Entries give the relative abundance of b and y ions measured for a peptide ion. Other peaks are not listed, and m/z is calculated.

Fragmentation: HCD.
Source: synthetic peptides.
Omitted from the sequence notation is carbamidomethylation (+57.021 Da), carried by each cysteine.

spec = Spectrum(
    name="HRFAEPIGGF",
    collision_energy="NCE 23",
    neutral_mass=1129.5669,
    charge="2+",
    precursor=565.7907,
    mz_array=[166.086, 223.108, 280.129, 294.167, 321.161, 369.688, 393.213, 426.230, 441.236, 454.741, 483.251, 490.266, 512.273, 619.309, 641.315, 738.368, 837.414, 851.452, 908.474, 965.495, 993.515],
    intensity_array=[41, 20, 28, 11, 8, 59, 4, 100, 2, 68, 97, 77, 15, 10, 93, 6, 7, 59, 22, 17, 5],
    ann=["y1", "y2", "y3", "b2", "b5++", "b6++", "y4", "b7++", "b3", "b8++", "b9++", "y5", "b4", "y6", "b5", "b6", "y8", "b7", "b8", "b9", "y9"]
)

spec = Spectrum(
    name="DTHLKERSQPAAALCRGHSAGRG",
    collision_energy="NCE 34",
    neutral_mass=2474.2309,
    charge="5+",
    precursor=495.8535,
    mz_array=[217.082, 224.119, 289.162, 292.649, 354.141, 357.514, 360.199, 365.856, 381.193, 398.207, 399.210, 404.872, 421.886, 445.565, 447.231, 460.902, 467.225, 469.244, 479.225, 484.251, 535.767, 548.281, 571.286, 584.290, 584.633, 595.320, 596.807, 606.804, 612.316, 627.647, 631.323, 632.326, 641.311, 642.323, 667.844, 670.345, 677.010, 690.849, 703.363, 708.040],
    intensity_array=[4, 5, 14, 1, 17, 8, 17, 9, 12, 18, 6, 7, 8, 3, 27, 10, 7, 7, 59, 4, 61, 74, 70, 5, 2, 4, 3, 100, 4, 9, 4, 18, 4, 13, 19, 8, 5, 6, 10, 3],
    ann=["b2", "y5++", "y3", "y6++", "b3", "y10+++", "y4", "b9+++", "y11+++", "b10+++", "y8++", "y12+++", "b11+++", "b12+++", "y5", "y14+++", "b4", "b13+++", "y9++", "b8++", "y10++", "b9++", "y11++", "y6", "y17+++", "b5", "b10++", "y12++", "b16+++", "y18+++", "b17+++", "b11++", "y7", "y13++", "b12++", "y19+++", "b18+++", "y14++", "b13++", "y20+++"]
)

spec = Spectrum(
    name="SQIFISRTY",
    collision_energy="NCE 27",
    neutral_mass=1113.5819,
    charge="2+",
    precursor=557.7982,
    mz_array=[182.081, 216.098, 283.129, 329.182, 439.230, 450.253, 476.250, 526.262, 589.334, 639.346, 786.414, 832.468, 899.499, 933.515],
    intensity_array=[2, 100, 3, 24, 4, 2, 6, 28, 1, 35, 87, 3, 66, 1],
    ann=["y1", "b2", "y2", "b3", "y3", "y7++", "b4", "y4", "b5", "y5", "y6", "b7", "y7", "b8"]
)

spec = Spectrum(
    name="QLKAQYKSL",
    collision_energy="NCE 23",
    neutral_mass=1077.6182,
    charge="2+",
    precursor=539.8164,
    mz_array=[219.134, 242.150, 347.229, 430.753, 474.269, 510.292, 709.388, 732.404, 837.483, 860.499],
    intensity_array=[100, 26, 32, 59, 81, 27, 40, 41, 66, 57],
    ann=["y2", "b2", "y3", "b7++", "b8++", "y4", "y6", "b6", "y7", "b7"]
)

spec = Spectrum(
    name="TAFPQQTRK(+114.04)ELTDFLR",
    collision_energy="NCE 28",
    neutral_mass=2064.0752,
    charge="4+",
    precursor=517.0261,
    mz_array=[173.092, 175.119, 288.203, 320.160, 435.271, 550.298, 582.648, 631.671, 646.359, 651.346, 655.350, 696.883, 760.913, 764.430, 824.942, 873.468],
    intensity_array=[21, 2, 1, 4, 6, 9, 100, 70, 1, 9, 1, 5, 13, 2, 12, 12],
    ann=["b2", "y1", "y2", "b3", "y3", "y4", "y13+++", "y14+++", "y9++", "y5", "y15+++", "y10++", "y11++", "y6", "y12++", "y13++"]
)

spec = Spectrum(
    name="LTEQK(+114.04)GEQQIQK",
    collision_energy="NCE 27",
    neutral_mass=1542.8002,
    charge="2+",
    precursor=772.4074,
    mz_array=[147.113, 215.139, 275.171, 344.182, 388.255, 472.240, 516.314, 536.791, 578.783, 600.820, 635.325, 644.373, 665.341, 699.355, 714.378, 715.865, 771.400, 773.415, 830.437, 900.442, 1028.501, 1072.575, 1156.559, 1200.633, 1269.643, 1329.676, 1397.702],
    intensity_array=[15, 12, 31, 3, 16, 11, 13, 5, 3, 14, 2, 16, 19, 3, 25, 41, 4, 100, 81, 7, 6, 29, 11, 7, 13, 8, 4],
    ann=["y1", "b2", "y2", "b3", "y3", "b4", "y4", "y8++", "b9++", "y9++", "b10++", "y5", "y10++", "b11++", "b5", "y11++", "b6", "y6", "y7", "b7", "b8", "y8", "b9", "y9", "b10", "y10", "b11"]
)

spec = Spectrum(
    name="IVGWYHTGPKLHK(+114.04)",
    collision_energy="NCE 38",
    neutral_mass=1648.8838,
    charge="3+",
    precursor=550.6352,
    mz_array=[213.160, 261.156, 398.215, 511.299, 597.823, 619.324, 639.394, 690.862, 719.373, 736.446, 768.907, 793.468, 894.516, 1031.574, 1194.638],
    intensity_array=[25, 64, 100, 28, 13, 6, 7, 17, 23, 33, 13, 55, 78, 34, 11],
    ann=["b2", "y1", "y2", "y3", "y9++", "b5", "y4", "y10++", "y11++", "y5", "y12++", "y6", "y7", "y8", "y9"]
)

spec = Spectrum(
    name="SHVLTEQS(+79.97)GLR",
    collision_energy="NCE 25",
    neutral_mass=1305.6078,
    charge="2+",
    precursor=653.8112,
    mz_array=[175.119, 225.098, 324.167, 345.224, 437.251, 512.223, 538.298, 610.295, 640.281, 667.341, 769.324, 795.400, 870.372, 983.456, 1082.524, 1132.503],
    intensity_array=[7, 100, 83, 13, 28, 5, 7, 7, 5, 4, 7, 5, 36, 65, 54, 4],
    ann=["y1", "b2", "b3", "y3", "b4", "y4", "b5", "y10++", "y5", "b6", "y6", "b7", "y7", "y8", "y9", "b10"]
)